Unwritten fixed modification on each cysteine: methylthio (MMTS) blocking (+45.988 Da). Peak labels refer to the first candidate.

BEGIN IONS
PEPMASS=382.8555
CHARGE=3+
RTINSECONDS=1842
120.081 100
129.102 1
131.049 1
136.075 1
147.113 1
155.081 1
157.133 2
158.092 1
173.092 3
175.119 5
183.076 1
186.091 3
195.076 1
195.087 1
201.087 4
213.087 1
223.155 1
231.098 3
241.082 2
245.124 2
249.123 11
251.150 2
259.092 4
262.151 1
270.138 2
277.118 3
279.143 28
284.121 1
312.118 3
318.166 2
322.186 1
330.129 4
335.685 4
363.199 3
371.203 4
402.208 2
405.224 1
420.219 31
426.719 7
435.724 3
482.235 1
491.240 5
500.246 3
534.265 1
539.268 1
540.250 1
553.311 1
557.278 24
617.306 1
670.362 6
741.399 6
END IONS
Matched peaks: 175.119 y1, 262.151 y2, 363.199 y3, 420.219 y4, 557.278 y5, 279.143 y5^2+, 670.362 y6, 335.685 y6^2+, 741.399 y7, 371.203 y7^2+, 435.724 y8^2+, 500.246 y9^2+, 277.118 b2, 158.092 y1-NH3, 245.124 y2-NH3, 402.208 y4-H2O, 539.268 y5-H2O, 540.250 y5-NH3, 270.138 y5-H2O^2+, 426.719 y8-H2O^2+, 491.240 y9-H2O^2+, 249.123 a2, 173.092 internal EA-CO, 183.076 internal EA-H2O, 195.087 internal HG, 201.087 internal EA, 223.155 internal LH-CO, 231.098 internal EE-CO, 241.082 internal EE-H2O, 251.150 internal LH, 259.092 internal EE, 312.118 internal EEA-H2O, 322.186 internal ALH, 330.129 internal EEA, 120.081 immonium F
First choice: FEEALHGTSR (confidence 99%)
Modifications: none
Monoisotopic mass: 1145.5465 Da
Backbone bonds with an ion: 9 of 9
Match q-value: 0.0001
From protein: Sedoheptulose-1,7-bisphosphatase, chloroplastic (AXG93_868s1570, A0A176VK27)
Residues: 378-387
Protein's organism: Marchantia polymorpha
Neutral mass: 1145.545 Da
Residues the ladder does not order: none

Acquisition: The sample material stems from Marchantia polymorpha. Protease used: trypsin. Acquisition details: instrument Orbitrap Exploris 480, fragmentation HCD.